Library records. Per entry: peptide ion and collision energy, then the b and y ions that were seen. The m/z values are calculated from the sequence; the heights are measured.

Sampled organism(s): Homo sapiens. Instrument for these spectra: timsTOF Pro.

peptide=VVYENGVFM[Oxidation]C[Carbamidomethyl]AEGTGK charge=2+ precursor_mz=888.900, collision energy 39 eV
[305.182,27] y3;
[362.203,34] y4;
[362.207,100] b3;
[491.246,53] y5;
[491.250,43] b4;
[562.283,58] y6;
[605.293,20] b5;
[662.314,34] b6;
[722.314,44] y7;
[761.383,39] b7;
[869.349,30] y8;
[908.451,24] b8;
[1016.418,34] y9;
[1055.487,21] b9;
[1115.486,13] y10;
[1172.507,12] y11;
[1215.517,32] b10;
[1286.550,34] y12;
[1286.554,26] b11;
[1415.593,12] y13;
[1415.597,11] b12

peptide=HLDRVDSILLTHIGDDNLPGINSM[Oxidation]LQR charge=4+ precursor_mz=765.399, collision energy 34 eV
[303.178,19] y2;
[368.690,17] b6++;
[382.690,40] y6++;
[412.206,37] b7++;
[416.262,34] y3;
[467.742,40] y8++;
[468.749,29] b8++;
[516.269,100] y9++;
[522.278,21] b4;
[525.291,53] b9++;
[563.297,4] y4;
[632.356,17] b11++;
[650.329,43] y5;
[736.374,15] b6;
[757.428,33] b13++;
[764.372,43] y6;
[785.939,21] b14++;
[843.452,56] b15++;
[900.966,9] b16++;
[934.477,19] y8;
[936.490,13] b8;
[957.987,69] b17++;
[1005.507,19] y18++;
[1014.529,38] b18++;
[1031.530,32] y9;
[1049.574,17] b9;
[1063.055,17] b19++;
[1091.566,15] b20++;
[1162.658,4] b10;
[1258.657,17] y11;
[1400.765,8] b12

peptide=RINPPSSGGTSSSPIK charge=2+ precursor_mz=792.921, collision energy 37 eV
[260.197,71] y2;
[357.250,74] y3;
[384.235,12] b3;
[444.282,13] y4;
[531.314,68] y5;
[618.346,48] y6;
[665.373,43] b6;
[752.405,64] b7;
[776.415,95] y8;
[809.426,60] b8;
[866.448,12] b9;
[920.468,89] y10;
[1054.528,54] b11;
[1141.560,31] b12;
[1201.606,100] y13;
[1228.592,56] b13;
[1315.649,52] y14;
[1438.729,63] b15

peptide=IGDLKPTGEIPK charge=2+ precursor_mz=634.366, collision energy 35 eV
[244.166,47] y2;
[286.140,50] b3;
[357.250,32] y3;
[399.224,46] b4;
[527.319,10] b5;
[543.314,37] y5;
[624.372,12] b6;
[644.361,24] y6;
[741.414,100] y7;
[782.441,19] b8;
[869.509,39] y8;
[911.483,21] b9;
[1024.567,34] b10;
[1097.620,36] y10;
[1154.642,19] y11

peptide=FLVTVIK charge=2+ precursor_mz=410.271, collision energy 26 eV
[260.197,75] y2;
[261.160,22] b2;
[359.265,20] y3;
[360.228,13] b3;
[460.313,57] y4;
[461.276,8] b4;
[559.381,100] y5;
[672.465,55] y6

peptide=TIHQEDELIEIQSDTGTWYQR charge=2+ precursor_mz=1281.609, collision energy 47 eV
[303.178,97] y2;
[352.198,84] b3;
[466.241,84] y3;
[609.299,61] b5;
[652.320,66] y4;
[724.326,40] b6;
[810.389,55] y6;
[853.369,18] b7;
[911.437,19] y7;
[966.453,100] b8;
[1079.537,18] b9;
[1113.496,82] y9;
[1208.579,37] b10;
[1354.639,68] y11

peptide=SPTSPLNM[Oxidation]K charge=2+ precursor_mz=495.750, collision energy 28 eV
[286.140,31] b3;
[294.148,34] y2;
[408.191,37] y3;
[521.275,6] y4;
[618.328,100] y5;
[705.360,29] y6;
[806.408,34] y7;
[844.387,29] b8;
[903.460,7] y8

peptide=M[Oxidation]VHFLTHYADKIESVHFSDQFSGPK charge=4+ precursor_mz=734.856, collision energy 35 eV
[244.166,29] y2;
[301.187,46] y3;
[332.177,4] y6++;
[384.170,33] b3;
[388.219,21] y4;
[433.206,52] y8++;
[441.718,66] b7++;
[523.250,45] b8++;
[531.238,29] b4;
[535.287,18] y5;
[558.768,59] b9++;
[575.270,100] y10++;
[616.282,38] b10++;
[624.804,15] y11++;
[644.323,50] b5;
[663.346,31] y6;
[668.320,36] y12++;
[680.329,42] b11++;
[732.841,32] y13++;
[736.871,19] b12++;
[745.370,22] b6;
[778.373,26] y7;
[789.383,14] y14++;
[801.393,40] b13++;
[844.909,25] b14++;
[853.431,42] y15++;
[865.405,97] y8;
[882.429,23] b7;
[894.443,22] b15++;
[910.944,18] y16++;
[946.463,38] y17++;
[962.972,34] b16++;
[1012.473,68] y9;
[1027.995,37] y18++;
[1036.507,6] b17++;
[1045.492,36] b8;
[1096.524,24] y19++;
[1116.530,11] b9;
[1147.048,24] y20++;
[1149.532,45] y10;
[1201.565,17] b20++;
[1203.590,39] y21++;
[1231.556,10] b10;
[1248.601,22] y11;
[1277.124,18] y22++;
[1335.633,11] y12;
[1464.675,30] y13;
[1577.759,14] y14

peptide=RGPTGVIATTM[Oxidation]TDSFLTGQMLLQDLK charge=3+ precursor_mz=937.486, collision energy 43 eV
[260.197,60] y2;
[375.224,27] y3;
[412.230,18] b4;
[469.252,23] b5;
[494.778,8] y8++;
[503.282,35] y4;
[551.290,100] b11++;
[568.320,30] b6;
[601.814,45] b12++;
[616.366,65] y5;
[630.355,39] y11++;
[659.327,30] b13++;
[681.404,60] b7;
[702.843,38] b14++;
[703.889,79] y12++;
[729.451,21] y6;
[752.441,43] b8;
[776.377,50] b15++;
[832.919,49] b16++;
[853.489,44] b9;
[860.491,39] y7;
[883.443,35] b17++;
[954.537,17] b10;
[988.550,30] y8;
[1041.503,18] b20++;
[1045.571,36] y9;
[1098.045,40] b21++;
[1101.572,33] b11;
[1146.619,42] y10;
[1202.620,8] b12;
[1259.703,43] y11;
[1276.130,21] b24++;
[1404.679,16] b14;
[1551.747,29] b15

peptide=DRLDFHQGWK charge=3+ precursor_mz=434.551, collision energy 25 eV
[272.135,9] b2;
[328.169,17] y5++;
[333.192,8] y2;
[385.219,15] b3;
[390.214,22] y3;
[392.690,15] b6++;
[401.703,16] y6++;
[456.720,19] b7++;
[485.230,26] b8++;
[500.246,100] b4;
[518.272,34] y4;
[578.270,12] b9++;
[647.315,49] b5;
[655.331,14] y5;
[784.374,6] b6;
[969.454,6] b8

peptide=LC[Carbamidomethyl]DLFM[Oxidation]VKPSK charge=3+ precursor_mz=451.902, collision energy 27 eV
[274.122,58] b2;
[331.198,100] y3;
[389.149,46] b3;
[426.736,44] y7++;
[459.293,28] y4;
[483.278,50] y8++;
[502.233,46] b4;
[558.361,41] y5;
[620.807,45] y10++;
[649.301,42] b5;
[705.396,9] y6;
[852.465,52] y7;
[965.549,42] y8